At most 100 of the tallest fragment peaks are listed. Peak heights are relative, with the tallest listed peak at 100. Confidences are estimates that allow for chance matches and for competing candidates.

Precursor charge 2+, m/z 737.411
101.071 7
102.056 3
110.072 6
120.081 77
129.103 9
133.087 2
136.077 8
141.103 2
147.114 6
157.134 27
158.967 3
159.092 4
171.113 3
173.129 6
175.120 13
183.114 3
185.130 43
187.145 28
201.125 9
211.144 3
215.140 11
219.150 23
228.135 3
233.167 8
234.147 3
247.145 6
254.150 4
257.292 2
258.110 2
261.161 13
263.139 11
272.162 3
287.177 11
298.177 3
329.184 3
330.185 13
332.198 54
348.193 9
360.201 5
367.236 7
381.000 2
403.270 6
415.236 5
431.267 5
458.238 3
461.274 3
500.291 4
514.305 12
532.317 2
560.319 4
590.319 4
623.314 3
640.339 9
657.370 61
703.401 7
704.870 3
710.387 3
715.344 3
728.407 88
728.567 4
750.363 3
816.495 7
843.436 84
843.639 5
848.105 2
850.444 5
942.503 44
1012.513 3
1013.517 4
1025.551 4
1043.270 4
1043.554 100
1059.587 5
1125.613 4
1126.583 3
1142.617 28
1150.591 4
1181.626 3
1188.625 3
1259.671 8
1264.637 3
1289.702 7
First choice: ALFVTVDAPSLGQR
Probability correct: 99%
Modifications: none
Elemental formula: C66H108N18O20
Matched intensity: 76%
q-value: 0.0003
Protein's organism: Saccharomyces cerevisiae
Residues the ladder does not order: A1-L2, S10-L11, G12-Q13
Interpreted peaks: 1043.554 = y10, 728.407 = y7, 843.436 = y8, 120.081 = Imm-F, 657.370 = y6, 332.198 = b3, 942.503 = y9, 185.130 = b2, 1142.617 = y11, 157.134 = a2, 219.150 = internal FV-CO, 175.120 = y1, 261.161 = internal LF, 330.185 = internal FVT-H2O, 514.305 = b5-H2O, 201.125 = internal VT, 348.193 = internal FVT, 640.339 = y6-NH3, 233.167 = internal LF-CO, 1289.702 = y12, 101.071 = Imm-Q, 403.270 = a4, 247.145 = internal FV, 173.129 = internal VT-CO, 360.201 = y3, 431.267 = b4, 560.319 = y5, 1025.551 = y10-H2O, 171.113 = internal LG, 298.177 = internal PSL, 183.114 = internal VT-H2O, 532.317 = b5
Another precursor seems to contribute: TIAEGWIIESQVK (2+), giving 147.114 = y1, 215.140 = b2, 461.274 = y4, 590.319 = y5, 703.401 = y6, 1059.587 = y9, 1188.625 = y10, 1259.671 = y11

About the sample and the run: The origin of the sample is Saccharomyces cerevisiae. Sample details: material: mitochondria; genotype: fmp40 deletion; method: Orbitrap Exploris 480, DDA positive mode. Peptides were generated by digestion with trypsin. Fragmentation type: HCD.